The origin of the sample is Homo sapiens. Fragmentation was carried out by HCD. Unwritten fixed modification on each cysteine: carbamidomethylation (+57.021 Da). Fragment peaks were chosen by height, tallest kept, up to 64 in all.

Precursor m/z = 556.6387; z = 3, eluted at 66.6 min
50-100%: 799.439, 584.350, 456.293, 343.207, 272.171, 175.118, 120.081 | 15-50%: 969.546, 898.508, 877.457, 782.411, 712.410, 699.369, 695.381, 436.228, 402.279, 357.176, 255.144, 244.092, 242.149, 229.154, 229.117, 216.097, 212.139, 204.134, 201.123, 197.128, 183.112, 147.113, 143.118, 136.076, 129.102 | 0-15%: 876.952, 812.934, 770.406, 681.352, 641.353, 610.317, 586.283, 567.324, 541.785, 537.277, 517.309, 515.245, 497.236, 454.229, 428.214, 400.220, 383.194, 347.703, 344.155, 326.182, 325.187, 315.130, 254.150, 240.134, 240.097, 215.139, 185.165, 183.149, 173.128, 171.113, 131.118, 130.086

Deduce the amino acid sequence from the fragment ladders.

A neutral mass of 1666.894 Da follows from the precursor at m/z 556.6387 with charge 3+.

Take water plus a proton (19.018) as the start and read the y series from the C-terminus:
y1 175.118: +156.100 = R
y2 272.171: +97.053 = P
y3 343.207: +71.036 = A
y4 456.293: +113.086 = L/I
y5 584.350: +128.057 = Q
y6 712.410: +128.060 = Q
y7 799.439: +87.029 = S
y8 898.508: +99.069 = V
y9 969.546: +71.038 = A
How far from the last y ion to MH+? 698.36 = a gap (residues unknown)

Start at 1.007 (a proton) and follow the b series from the N-terminus:
b2 229.117: +228.110 = a gap that fits D + L/I, or E + V, or M + P (order open)
b3 357.176: +128.059 = Q
b4 428.214: +71.038 = A
b5 515.245: +87.031 = S
b7 699.369: +184.124 = a gap that fits A + L/I (order open)
b8 770.406: +71.037 = A

What the steps support is (228.110 Da)QAS(184.124 Da)AVSQQLAPR; they leave the rest open. I and L are not distinguished.

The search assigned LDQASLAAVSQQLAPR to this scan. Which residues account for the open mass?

228.110 = LD (calculated 228.111)
184.124 = LA (calculated 184.121)
The peptide's calculated mass is 1666.900 Da.

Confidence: very strong
Fragment matches: 143.118 -> int. AV-CO, 171.113 -> int. AV, 175.118 -> y1+, 201.123 -> a2+, 216.097 -> int. SQ, 229.117 -> b2+, 242.149 -> int. QL, 244.092 -> int. DQ, 255.144 -> y2-NH3+, 272.171 -> y2+, 315.130 -> int. DQA, 326.182 -> y3-NH3+, 343.207 -> y3+, 344.155 -> int. SQQ, 357.176 -> b3+, 400.220 -> y7++, 428.214 -> b4+, 456.293 -> y4+, 497.236 -> b5-H2O+, 515.245 -> b5+, 567.324 -> y5-NH3+, 584.350 -> y5+, 610.317 -> b6-H2O+, 681.352 -> b7-H2O+, 695.381 -> y6-NH3+, 699.369 -> b7+, 712.410 -> y6+, 770.406 -> b8+, 782.411 -> y7-NH3+, 799.439 -> y7+, 898.508 -> y8+, 969.546 -> y9+